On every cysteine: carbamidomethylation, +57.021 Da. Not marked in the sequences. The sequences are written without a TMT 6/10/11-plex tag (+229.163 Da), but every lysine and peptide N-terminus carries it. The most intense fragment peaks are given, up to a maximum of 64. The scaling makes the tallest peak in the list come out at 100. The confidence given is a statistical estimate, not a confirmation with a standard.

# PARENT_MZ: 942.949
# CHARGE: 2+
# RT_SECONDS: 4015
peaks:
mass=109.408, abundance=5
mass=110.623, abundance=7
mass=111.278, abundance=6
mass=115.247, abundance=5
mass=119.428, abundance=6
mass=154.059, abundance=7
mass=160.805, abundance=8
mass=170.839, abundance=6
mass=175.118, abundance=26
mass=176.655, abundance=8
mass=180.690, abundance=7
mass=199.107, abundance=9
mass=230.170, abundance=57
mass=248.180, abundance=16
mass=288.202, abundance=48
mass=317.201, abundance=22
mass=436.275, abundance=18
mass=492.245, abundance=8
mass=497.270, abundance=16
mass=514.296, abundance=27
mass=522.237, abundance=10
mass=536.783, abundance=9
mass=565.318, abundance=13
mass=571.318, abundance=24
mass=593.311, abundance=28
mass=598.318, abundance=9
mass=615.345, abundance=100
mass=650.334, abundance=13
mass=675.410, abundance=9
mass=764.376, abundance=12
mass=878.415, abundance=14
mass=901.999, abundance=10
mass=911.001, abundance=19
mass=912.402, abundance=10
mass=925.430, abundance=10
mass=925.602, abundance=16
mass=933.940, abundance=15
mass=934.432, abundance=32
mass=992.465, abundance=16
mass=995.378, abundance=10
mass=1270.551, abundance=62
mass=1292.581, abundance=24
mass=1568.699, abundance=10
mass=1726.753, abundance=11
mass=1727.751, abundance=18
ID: SFEGNNNYDTPELR
P(correct): 0.99
Modified residues: only the fixed ones
Elemental formula: C78[13C]4H122N21[15N]O29
Monoisotopic mass: 1883.8853 Da
Intensity explained: 70%
Backbone bonds with an ion: 10 of 13
From protein: Neuropilin (NRP1, A0ABI7ZQS3)
Residues: 548-561
Protein's organism: Felis catus
Neutral mass: 1883.883 Da
Marked peaks: 175.118 (y1), 288.202 (y2), 514.296 (y4), 615.345 (y5), 1292.581 (y11), 1568.699 (y13), 317.201 (b1), 593.311 (b3), 650.334 (b4), 764.376 (b5), 878.415 (b6), 992.465 (b7), 1270.551 (b9), 497.270 (y4-NH3), 598.318 (y5-NH3), 436.275 (a2), 565.318 (a3), 933.940 (prec-H2O^2+), 934.432 (prec-NH3^2+), 199.107 (internal TP), 230.170 (tag ion)

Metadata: Sample species: Felis catus. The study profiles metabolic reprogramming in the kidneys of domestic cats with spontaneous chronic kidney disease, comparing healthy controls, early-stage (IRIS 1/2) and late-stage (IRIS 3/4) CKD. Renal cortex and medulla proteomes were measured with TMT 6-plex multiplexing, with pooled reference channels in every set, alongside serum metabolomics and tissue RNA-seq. Sample conditions: material: kidney cortex. The proteins had been digested by trypsin. Acquisition was done on Orbitrap Fusion Lumos.